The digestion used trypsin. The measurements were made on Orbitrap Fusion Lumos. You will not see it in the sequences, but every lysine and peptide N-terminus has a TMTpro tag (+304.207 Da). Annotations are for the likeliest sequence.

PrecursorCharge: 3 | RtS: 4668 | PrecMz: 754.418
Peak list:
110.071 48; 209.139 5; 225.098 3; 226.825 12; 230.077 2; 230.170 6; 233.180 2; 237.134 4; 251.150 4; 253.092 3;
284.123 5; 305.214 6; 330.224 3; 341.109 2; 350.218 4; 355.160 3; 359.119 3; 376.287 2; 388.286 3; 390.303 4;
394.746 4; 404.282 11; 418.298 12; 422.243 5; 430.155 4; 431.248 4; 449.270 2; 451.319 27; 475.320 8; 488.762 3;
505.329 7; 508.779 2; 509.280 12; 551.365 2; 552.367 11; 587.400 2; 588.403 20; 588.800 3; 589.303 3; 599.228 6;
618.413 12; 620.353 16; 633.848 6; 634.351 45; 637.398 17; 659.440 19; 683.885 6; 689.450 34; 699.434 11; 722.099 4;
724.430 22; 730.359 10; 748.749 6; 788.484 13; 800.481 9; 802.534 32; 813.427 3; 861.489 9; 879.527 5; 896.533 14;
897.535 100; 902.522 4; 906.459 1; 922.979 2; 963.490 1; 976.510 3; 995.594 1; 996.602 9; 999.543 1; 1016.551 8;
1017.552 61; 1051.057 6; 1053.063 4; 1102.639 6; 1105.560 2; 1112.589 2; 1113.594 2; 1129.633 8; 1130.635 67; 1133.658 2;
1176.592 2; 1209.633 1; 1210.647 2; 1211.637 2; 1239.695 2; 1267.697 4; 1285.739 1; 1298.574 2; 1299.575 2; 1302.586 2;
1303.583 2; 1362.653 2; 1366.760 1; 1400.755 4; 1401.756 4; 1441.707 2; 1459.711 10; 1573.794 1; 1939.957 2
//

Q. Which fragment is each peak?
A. 110.071 -> immonium H, 689.450 -> b_4, 802.534 -> b_5, 451.319 -> y_1, 724.430 -> y_3, 637.398 -> y_2, 418.298 -> b_1, 618.413 -> b_3, 730.359 -> y_10^2+, 1459.711 -> y_10, 861.489 -> y_4, 505.329 -> b_2, 599.228 -> PGEAED internal, 305.214 -> intact tag, 748.749 -> precursor-NH3^3+, 284.123 -> PGE internal, 422.243 -> y_4-H2O^2+, 431.248 -> y_4^2+, 390.303 -> a_1, 1401.756 -> b_11 isotope, 1400.755 -> b_11, 355.160 -> PGEA internal, 589.303 -> y_7^2+ isotope, 976.510 -> y_5, 488.762 -> y_5^2+, 588.800 -> y_7^2+, 1176.592 -> y_7, 1105.560 -> y_6, 1362.653 -> y_9, 1441.707 -> y_10-H2O, 1285.739 -> b_10

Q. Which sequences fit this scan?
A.
- ISLALPGEAEDHSWK - 99%
Looks chimeric with: VALAENDLHVPTFTK, charge 3, m/z 755.10; its peaks: 475.320 -> b_2, 552.367 -> y_2, 588.403 -> b_3, 659.440 -> b_4, 699.434 -> y_3, 788.484 -> b_5, 800.481 -> y_4, 897.535 -> y_5, 902.522 -> b_6, 996.602 -> y_6, 1017.552 -> b_7, 1130.635 -> b_8, 1133.658 -> y_7, 1267.697 -> b_9, 1366.760 -> b_10